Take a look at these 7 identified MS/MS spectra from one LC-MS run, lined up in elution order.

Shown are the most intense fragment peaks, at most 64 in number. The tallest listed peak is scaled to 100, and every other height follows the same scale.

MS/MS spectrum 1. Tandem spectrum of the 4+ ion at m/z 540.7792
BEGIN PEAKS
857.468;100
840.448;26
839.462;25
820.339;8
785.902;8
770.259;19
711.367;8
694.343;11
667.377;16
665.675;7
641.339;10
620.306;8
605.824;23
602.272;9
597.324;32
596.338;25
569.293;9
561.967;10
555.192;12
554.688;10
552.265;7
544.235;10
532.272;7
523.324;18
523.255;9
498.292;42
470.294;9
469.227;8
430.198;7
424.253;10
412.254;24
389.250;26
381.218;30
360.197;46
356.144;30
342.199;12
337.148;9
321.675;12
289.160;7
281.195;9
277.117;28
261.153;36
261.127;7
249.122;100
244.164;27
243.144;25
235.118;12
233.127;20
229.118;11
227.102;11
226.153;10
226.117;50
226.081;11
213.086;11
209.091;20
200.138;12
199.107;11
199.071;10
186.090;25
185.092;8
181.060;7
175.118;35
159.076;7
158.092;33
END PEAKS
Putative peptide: FENAKDDLQNKPEEIKNK (prob. 0.90)
Labelled peaks:
| m/z | ion |
|---|---|
| 249.122 | a2 |
| 857.468 | y7 |
| 261.153 | y2 |
| 597.324 | int. PEEIK |
| 356.144 | int. PEE |
| 277.117 | b2 |
| 840.448 | y7-NH3 |
| 389.250 | y3 |
| 243.144 | y2-H2O |
| 839.462 | y7-H2O |
| 605.824 | y10-NH3++ |
| 469.227 | int. PEEI |
| 711.367 | int. PEEIKN |
| 820.339 | b7 |
| 785.902 | y13++ |

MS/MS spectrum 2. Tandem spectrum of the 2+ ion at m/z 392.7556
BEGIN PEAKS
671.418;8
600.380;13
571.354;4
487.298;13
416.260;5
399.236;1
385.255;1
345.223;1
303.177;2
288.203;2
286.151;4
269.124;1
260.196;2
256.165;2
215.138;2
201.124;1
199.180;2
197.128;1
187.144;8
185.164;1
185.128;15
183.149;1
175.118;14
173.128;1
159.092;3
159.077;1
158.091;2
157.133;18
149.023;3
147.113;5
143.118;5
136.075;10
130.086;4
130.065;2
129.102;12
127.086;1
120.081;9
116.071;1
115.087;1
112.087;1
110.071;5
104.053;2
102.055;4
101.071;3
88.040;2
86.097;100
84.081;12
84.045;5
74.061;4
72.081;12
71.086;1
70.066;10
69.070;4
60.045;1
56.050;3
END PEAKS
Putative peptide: IAIALQR (prob. 0.99)
Labelled peaks:
| m/z | ion |
|---|---|
| 86.097 | immonium L/I |
| 157.133 | a2 |
| 185.128 | b2 |
| 175.118 | y1 |
| 487.298 | y4 |
| 600.380 | y5 |
| 671.418 | y6 |
| 84.045 | immonium Q-NH3 |
| 416.260 | y3 |
| 286.151 | y2-NH3 |
| 101.071 | immonium Q |
| 158.091 | y1-NH3 |
| 303.177 | y2 |
| 256.165 | int. AIA |
| 112.087 | immonium R-NH3 |
| 399.236 | y3-NH3 |

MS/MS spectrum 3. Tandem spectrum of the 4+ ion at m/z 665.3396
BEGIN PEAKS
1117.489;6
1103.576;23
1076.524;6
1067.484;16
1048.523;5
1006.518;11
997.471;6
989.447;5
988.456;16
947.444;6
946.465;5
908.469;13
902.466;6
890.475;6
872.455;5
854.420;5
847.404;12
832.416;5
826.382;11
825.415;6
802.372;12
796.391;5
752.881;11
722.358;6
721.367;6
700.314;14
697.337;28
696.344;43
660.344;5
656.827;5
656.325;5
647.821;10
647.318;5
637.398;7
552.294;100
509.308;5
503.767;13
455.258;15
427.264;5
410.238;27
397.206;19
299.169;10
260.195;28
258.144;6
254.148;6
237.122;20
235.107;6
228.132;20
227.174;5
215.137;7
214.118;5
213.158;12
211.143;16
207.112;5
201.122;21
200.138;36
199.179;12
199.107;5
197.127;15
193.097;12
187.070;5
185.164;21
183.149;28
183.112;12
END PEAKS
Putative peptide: AGVNLPLADTSDLPAM(+15.99)SDKDKQDIK (prob. 0.90)
Labelled peaks:
| m/z | ion |
|---|---|
| 696.344 | y12++ |
| 200.138 | a3 |
| 260.195 | y2 |
| 228.132 | b3 |
| 397.206 | int. PLAD |
| 988.456 | y18-H2O++ |
| 455.258 | b5 |
| 752.881 | y13++ |
| 647.821 | y11++ |
| 997.471 | y18++ |
| 427.264 | a5 |

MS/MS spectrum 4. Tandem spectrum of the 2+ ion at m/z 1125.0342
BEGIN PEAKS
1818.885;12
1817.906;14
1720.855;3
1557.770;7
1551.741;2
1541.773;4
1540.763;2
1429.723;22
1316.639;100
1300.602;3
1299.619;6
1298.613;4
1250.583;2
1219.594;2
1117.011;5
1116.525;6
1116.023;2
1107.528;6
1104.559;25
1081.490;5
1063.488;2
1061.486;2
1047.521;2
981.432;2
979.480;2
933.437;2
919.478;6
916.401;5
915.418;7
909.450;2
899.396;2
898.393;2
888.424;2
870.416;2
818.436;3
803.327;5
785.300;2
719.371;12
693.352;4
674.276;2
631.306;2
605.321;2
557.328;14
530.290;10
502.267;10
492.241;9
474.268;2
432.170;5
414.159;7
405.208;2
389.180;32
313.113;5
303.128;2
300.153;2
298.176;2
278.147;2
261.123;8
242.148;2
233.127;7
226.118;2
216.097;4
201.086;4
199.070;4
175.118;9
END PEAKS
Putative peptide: ESNTPYQLPDGQTVNLSTER (prob. 0.99)
Labelled peaks:
| m/z | ion |
|---|---|
| 1316.639 | y12 |
| 389.180 | int. PYQ |
| 1104.559 | y10 |
| 1429.723 | y13 |
| 1817.906 | y16 |
| 719.371 | y6 |
| 502.267 | int. PYQL |
| 175.118 | y1 |
| 492.241 | y4 |
| 261.123 | int. PY |
| 233.127 | int. PY-CO |
| 414.159 | b4-H2O |
| 915.418 | b8-H2O |
| 1557.770 | y14 |
| 1299.619 | y12-NH3 |
| 1116.525 | parent-NH3++ |
| 919.478 | y8 |
| 916.401 | b8-NH3 |
| 432.170 | b4 |
| 803.327 | b7-NH3 |
| 313.113 | b3-H2O |
| 199.070 | b2-H2O |
| 216.097 | int. NT |
| 1298.613 | y12-H2O |
| 1720.855 | y15 |
| 818.436 | y7 |
| 1219.594 | y11 |
| 405.208 | y3 |
| 1116.023 | parent-H2O++ |
| 1540.763 | y14-NH3 |
| 605.321 | y5 |
| 933.437 | b8 |
| 909.450 | y16++ |
| 242.148 | int. QL |
| 674.276 | b6-H2O |
| 303.128 | a3 |

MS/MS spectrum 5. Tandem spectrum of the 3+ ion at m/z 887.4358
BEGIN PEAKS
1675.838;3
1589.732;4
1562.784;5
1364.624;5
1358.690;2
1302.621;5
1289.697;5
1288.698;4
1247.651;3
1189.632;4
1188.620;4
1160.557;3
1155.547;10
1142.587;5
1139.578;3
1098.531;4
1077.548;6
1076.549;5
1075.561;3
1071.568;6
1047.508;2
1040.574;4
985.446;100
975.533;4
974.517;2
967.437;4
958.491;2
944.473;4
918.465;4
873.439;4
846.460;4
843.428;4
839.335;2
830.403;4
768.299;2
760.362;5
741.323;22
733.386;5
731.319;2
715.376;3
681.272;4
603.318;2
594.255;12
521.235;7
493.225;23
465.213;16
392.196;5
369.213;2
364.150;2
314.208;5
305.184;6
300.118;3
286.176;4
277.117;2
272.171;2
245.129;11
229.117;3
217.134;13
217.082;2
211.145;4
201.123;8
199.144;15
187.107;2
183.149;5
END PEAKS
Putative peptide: VVSTEEGQKLASEFGIPFFEC(+57.02)SAK (prob. 0.99)
Labelled peaks:
| m/z | ion |
|---|---|
| 985.446 | y8 |
| 493.225 | y8++ |
| 741.323 | y6 |
| 465.213 | y4 |
| 199.144 | b2 |
| 217.134 | int. PF-CO |
| 594.255 | y5 |
| 245.129 | int. PF |
| 1155.547 | y10 |
| 201.123 | y2-NH3 |
| 305.184 | y3 |
| 1071.568 | b10 |
| 1562.784 | b15 |
| 1302.621 | y11 |
| 392.196 | int. PFF |
| 183.149 | int. IP-CO |
| 286.176 | b3 |
| 967.437 | y8-H2O |
| 681.272 | int. PFFEC(+57.02) |
| 1098.531 | y9 |
| 1589.732 | y14 |
| 211.145 | int. IP |
| 1675.838 | b16 |
| 364.150 | int. SEF |
| 217.082 | int. SE |
| 958.491 | b9 |
| 277.117 | int. EF |
| 1358.690 | b13 |
| 768.299 | int. PFFEC(+57.02)S |
| 369.213 | b4-H2O |
| 187.107 | int. VS |

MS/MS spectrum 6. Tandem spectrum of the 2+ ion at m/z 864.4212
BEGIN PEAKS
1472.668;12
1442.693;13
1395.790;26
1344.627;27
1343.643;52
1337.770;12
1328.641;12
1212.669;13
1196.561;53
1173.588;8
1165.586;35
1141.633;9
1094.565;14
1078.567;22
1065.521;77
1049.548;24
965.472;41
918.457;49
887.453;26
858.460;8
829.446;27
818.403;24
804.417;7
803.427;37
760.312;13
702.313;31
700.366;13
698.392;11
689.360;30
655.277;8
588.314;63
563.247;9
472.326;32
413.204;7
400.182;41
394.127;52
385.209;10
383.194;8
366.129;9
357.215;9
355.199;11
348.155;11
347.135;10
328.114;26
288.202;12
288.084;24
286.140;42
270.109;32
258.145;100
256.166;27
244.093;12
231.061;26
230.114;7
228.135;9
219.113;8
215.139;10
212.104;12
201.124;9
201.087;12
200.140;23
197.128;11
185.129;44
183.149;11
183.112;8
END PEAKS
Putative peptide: ALAEFMFDSEDALIR (prob. 0.99)
Labelled peaks:
| m/z | ion |
|---|---|
| 1065.521 | y9 |
| 1196.561 | y10 |
| 1343.643 | y11 |
| 918.457 | y8 |
| 185.129 | b2 |
| 803.427 | y7 |
| 472.326 | y4 |
| 256.166 | b3 |
| 1472.668 | y12 |
| 288.202 | y2 |
| 348.155 | int. AEF |
| 385.209 | b4 |
| 357.215 | a4 |

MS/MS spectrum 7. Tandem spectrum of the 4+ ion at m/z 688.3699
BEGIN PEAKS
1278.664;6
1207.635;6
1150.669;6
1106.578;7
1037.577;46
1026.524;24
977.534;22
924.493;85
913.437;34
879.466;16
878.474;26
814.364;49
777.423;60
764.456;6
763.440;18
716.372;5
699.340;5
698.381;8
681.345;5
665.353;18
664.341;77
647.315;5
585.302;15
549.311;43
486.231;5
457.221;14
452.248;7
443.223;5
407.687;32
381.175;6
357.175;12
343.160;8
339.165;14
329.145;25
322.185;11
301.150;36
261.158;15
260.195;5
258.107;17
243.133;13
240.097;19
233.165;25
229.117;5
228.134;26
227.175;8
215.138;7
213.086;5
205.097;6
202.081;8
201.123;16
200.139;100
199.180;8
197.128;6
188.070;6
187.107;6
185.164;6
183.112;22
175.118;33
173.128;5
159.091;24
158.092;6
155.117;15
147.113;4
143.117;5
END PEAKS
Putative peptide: NIEQVLLELKEYATEVDVDFVRK (prob. 0.90)
Labelled peaks:
| m/z | ion |
|---|---|
| 200.139 | a2 |
| 878.474 | y7 |
| 228.134 | b2 |
| 977.534 | y8 |
| 763.440 | y6 |
| 879.466 | y22+++ |
| 339.165 | b3-H2O |
| 357.175 | b3 |
| 1106.578 | y9 |
| 1207.635 | y10 |
| 1278.664 | y11 |
| 147.113 | y1 |

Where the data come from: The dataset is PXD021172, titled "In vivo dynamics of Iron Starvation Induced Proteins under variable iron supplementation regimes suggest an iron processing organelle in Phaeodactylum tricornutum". The sample was sourced from Phaeodactylum tricornutum. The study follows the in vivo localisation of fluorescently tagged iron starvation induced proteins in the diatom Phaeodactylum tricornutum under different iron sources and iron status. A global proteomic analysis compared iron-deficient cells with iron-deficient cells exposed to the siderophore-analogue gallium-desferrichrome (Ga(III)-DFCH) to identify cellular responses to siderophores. Sample details: material: cells. Digest: trypsin. The mass spectrometer used for acquisition was Q Exactive Plus.